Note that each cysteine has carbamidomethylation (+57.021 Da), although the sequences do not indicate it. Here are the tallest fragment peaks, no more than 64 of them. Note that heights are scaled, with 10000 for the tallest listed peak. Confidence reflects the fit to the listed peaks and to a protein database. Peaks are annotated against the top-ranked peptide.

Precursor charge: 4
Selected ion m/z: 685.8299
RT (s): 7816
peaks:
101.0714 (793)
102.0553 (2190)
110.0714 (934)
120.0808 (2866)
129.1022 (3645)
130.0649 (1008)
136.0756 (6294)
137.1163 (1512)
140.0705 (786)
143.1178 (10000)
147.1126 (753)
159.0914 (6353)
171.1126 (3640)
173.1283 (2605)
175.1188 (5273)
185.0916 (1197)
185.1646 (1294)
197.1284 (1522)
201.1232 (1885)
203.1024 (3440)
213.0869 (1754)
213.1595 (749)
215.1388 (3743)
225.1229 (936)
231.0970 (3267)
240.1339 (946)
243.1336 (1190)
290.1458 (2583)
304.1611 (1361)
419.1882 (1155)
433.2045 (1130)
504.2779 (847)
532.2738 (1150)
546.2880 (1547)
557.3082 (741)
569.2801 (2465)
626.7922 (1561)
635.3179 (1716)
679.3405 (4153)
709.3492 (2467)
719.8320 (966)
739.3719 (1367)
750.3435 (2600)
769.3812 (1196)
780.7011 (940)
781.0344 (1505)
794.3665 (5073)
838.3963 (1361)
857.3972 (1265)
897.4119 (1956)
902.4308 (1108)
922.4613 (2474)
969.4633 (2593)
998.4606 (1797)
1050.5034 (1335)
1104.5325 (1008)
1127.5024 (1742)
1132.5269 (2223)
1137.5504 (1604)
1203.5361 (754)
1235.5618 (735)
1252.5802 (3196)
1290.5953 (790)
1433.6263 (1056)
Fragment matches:
ion	m/z
imm Q	101.0714
imm E	102.0553
imm F	120.0808
imm Y	136.0756
a2	143.1178
imm W	159.0914
b2	171.1126
internal-VT-CO	173.1283
y1	175.1188
internal-PD-CO	185.0916
internal-VT	201.1232
internal-TE-CO	203.1024
internal-PD	213.0869
internal-EL-CO	215.1388
internal-EL-H2O	225.1229
internal-TE	231.0970
internal-EL	243.1336
y2	290.1458
y3	419.1882
internal-KDFL	504.2779
y4	532.2738
y9^2+	569.2801
y10^2+	626.7922
y5	679.3405
y11^2+	719.8320
y19^3+	780.7011
y19^3+ isotope	781.0344
y6	794.3665
y21^3+	857.3972
y7	922.4613
y9	1137.5504
y10-NH3	1235.5618
y10	1252.5802
Hits:
#1 AVTELGRPDAEYWN[Deamidated]SQKDFLEDR, 0.99
Molecular formula: C120H178N32O42; Calculated monoisotopic mass: 2739.2776 Da; Error: +4.7 ppm; Matched intensity: 66%; Cleavages seen: 12 of 22; Protein: HLA class II histocompatibility antigen, DR beta 5 chain (HLA-DRB5, Q30154); Location: 78-100; Protein's organism: Homo sapiens; Precursor neutral mass: 2739.290 Da

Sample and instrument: Organism of origin: Homo sapiens. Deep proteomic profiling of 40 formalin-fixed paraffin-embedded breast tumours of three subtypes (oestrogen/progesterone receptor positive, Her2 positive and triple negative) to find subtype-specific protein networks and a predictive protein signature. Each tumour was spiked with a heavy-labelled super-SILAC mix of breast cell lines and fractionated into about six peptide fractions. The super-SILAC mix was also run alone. Proteolysis: trypsin. Spectra were acquired by HCD fragmentation.